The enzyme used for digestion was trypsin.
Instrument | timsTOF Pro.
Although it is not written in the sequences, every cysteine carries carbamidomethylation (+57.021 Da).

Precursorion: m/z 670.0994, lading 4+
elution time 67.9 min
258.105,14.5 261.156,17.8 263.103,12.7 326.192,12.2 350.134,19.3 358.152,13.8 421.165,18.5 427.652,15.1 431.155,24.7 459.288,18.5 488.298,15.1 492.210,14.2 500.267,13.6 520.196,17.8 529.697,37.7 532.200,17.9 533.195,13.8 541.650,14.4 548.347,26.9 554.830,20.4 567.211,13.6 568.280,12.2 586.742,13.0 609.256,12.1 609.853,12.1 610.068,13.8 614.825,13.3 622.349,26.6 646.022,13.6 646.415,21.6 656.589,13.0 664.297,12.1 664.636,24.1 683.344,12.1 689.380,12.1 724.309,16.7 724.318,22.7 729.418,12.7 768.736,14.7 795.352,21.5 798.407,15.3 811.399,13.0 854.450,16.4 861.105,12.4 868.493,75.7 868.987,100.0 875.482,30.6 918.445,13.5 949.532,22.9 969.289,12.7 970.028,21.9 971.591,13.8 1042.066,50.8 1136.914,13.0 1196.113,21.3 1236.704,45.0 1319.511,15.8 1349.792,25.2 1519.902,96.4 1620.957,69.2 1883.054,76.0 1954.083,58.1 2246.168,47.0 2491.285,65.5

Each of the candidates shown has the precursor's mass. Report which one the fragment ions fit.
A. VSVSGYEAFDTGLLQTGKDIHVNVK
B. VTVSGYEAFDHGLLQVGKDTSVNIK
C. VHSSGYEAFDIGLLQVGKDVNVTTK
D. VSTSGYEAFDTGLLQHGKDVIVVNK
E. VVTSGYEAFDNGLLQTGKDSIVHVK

Answer: D
Matched b and y ions per candidate: 4 for A, 1 for B, 0 for C, 17 for D and 1 for E.

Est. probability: 99%
Matched peaks:
1519.90: y14
1883.05: y17
868.49: y16++
1620.96: y15
2491.29: y23
1954.08: y18
1042.07: y19++
2246.17: y20
1236.70: y11
1349.79: y12
724.32: b7
795.35: b8
554.83: y10++
350.13: internal GYE
459.29: y4
261.16: y2
488.30: y13+++
971.59: y9
263.10: internal FD
609.85: y11-H2O++